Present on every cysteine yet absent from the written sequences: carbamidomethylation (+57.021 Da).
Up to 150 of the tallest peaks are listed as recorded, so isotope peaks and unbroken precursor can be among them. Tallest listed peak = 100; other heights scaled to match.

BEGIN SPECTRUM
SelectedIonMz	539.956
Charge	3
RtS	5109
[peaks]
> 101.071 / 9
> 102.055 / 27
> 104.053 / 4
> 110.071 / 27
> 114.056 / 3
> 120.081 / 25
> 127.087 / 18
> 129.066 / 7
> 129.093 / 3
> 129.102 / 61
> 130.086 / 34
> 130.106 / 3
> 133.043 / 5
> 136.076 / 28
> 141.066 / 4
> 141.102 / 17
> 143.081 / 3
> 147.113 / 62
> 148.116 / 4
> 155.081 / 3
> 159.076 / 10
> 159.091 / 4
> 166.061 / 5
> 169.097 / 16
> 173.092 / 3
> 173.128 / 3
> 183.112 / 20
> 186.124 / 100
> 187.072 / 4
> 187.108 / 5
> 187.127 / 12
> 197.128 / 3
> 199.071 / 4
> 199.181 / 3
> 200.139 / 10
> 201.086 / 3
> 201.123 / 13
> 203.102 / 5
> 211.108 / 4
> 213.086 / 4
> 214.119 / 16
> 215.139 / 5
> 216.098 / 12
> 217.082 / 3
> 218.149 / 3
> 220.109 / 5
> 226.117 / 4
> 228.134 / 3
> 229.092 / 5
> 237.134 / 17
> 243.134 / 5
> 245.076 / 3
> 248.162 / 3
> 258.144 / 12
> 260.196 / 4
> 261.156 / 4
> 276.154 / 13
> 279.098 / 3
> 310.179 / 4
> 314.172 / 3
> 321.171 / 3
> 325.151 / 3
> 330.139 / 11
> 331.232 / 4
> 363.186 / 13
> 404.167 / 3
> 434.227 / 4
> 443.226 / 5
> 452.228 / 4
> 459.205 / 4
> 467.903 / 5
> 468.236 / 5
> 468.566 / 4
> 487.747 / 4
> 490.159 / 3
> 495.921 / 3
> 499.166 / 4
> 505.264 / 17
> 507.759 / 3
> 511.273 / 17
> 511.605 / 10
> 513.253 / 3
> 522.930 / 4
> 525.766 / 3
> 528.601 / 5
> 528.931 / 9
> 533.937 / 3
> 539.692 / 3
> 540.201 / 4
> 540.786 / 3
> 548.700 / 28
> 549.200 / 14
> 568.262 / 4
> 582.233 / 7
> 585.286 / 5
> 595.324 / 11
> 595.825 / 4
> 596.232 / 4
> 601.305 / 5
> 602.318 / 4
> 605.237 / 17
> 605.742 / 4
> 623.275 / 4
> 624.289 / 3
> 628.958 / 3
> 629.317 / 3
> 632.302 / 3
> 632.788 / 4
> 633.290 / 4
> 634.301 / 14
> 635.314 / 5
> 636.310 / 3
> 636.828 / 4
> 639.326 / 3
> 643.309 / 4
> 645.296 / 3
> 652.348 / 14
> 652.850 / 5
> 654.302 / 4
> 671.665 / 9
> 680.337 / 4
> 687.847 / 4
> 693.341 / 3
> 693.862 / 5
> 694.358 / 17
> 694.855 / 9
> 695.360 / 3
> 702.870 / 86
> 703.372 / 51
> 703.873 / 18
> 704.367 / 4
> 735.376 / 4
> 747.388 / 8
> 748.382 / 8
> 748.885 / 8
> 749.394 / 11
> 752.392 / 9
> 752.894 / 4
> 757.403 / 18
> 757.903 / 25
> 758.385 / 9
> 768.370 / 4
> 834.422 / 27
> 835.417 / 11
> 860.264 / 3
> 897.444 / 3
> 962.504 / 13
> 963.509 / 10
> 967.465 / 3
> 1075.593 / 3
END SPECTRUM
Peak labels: 102.06 is immonium E, 129.10 is y_1-H2O, 130.09 is y_1-NH3, 130.11 is y_1-H2O M+1, 141.07 is internal AS-H2O, 143.08 is internal AA, 147.11 is y_1, 148.12 is y_1 M+1, 159.08 is internal AS, 173.09 is y_3-H2O++, 173.13 is internal VT-CO, 183.11 is internal VT-H2O, 186.12 is a_2, 187.13 is a_2 M+1, 199.07 is internal SE-H2O, 200.14 is internal NL-CO, 201.09 is internal EA, 201.12 is internal VT, 214.12 is b_2, 215.14 is internal LE-CO, 216.10 is internal TN, 217.08 is internal SE, 228.13 is internal NL, 229.09 is internal NN, 243.13 is internal LE, 258.14 is y_2-H2O, 276.15 is y_2, 314.17 is internal LEA, 330.14 is internal TNN, 363.19 is y_3, 434.23 is y_4, 443.23 is internal TNNL, 505.26 is y_5, 595.32 is y_11++, 595.83 is y_11++ M+1, 634.30 is y_6, 652.35 is y_12++, 652.85 is y_12++ M+1, 693.86 is y_13-H2O++, 694.36 is y_13-NH3++, 694.86 is y_13-NH3++ M+1, 695.36 is y_13-NH3++ M+2, 702.87 is y_13++, 703.37 is y_13++ M+1, 703.87 is y_13++ M+2, 747.39 is y_7, 752.39 is y_14++, 752.89 is y_14++ M+1, 834.42 is y_8, 962.50 is y_9, 963.51 is y_9 M+1, 1075.59 is y_10
Best match: NVTNNLKSLEAASEK - 0.99
Modifications: none
Chemical formula: C67H116N20O26
Calculated monoisotopic mass: 1616.8370 Da
Intensity explained: 56%
Bonds covered: 14 of 14
Source protein: Tropomyosin alpha-4 chain (TPM4, P67936)
Taxon: Homo sapiens
Measured neutral mass: 1616.846 Da
Order not shown by the fragments: none

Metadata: The sample originates from Homo sapiens. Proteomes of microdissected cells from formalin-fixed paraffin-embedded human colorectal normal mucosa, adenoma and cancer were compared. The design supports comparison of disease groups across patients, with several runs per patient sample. Conditions of this sample: material: colorectal tissue, microdissected cells (FFPE); clinical group: adenoma. Proteins were proteolysed with trypsin. Fragmentation used: HCD.